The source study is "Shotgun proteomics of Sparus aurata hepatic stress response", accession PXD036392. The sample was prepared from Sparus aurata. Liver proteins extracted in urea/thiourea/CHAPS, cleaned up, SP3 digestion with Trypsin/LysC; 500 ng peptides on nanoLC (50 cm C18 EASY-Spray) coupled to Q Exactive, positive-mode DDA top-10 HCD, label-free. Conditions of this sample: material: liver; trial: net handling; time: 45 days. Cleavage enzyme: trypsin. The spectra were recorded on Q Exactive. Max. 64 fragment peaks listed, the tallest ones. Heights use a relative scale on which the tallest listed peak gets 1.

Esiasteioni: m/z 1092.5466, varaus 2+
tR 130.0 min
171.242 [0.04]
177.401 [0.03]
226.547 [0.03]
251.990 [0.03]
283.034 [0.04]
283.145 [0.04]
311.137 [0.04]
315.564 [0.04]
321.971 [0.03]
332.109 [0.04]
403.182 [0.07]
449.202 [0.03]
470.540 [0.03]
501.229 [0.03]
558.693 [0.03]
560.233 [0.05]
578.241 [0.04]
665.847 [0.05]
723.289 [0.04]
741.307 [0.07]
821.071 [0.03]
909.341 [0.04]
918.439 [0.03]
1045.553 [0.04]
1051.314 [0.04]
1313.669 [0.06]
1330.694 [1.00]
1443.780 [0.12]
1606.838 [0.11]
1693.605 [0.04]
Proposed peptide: ESDVFYIPTSGLSGENLVTR (0.90)
PTMs: none; Protein: HBS1-like protein (HBS1L, A0A671W8W9); Position in protein: 453-472; Organism: Sparus aurata; Neutral mass: 2183.079 Da; Order not fixed by the main ion series: E1-D3, V4-F5, P8-S10, G11-R20
Fragment ions:
283.145,int FY-CO
311.137,int FY
332.109,b3
449.202,int SDVF
560.233,b5-H2O
578.241,b5
665.847,y13²⁺
723.289,b6-H2O
741.307,b6
1045.553,y10
1313.669,y13-NH3
1330.694,y13
1443.780,y14
1606.838,y15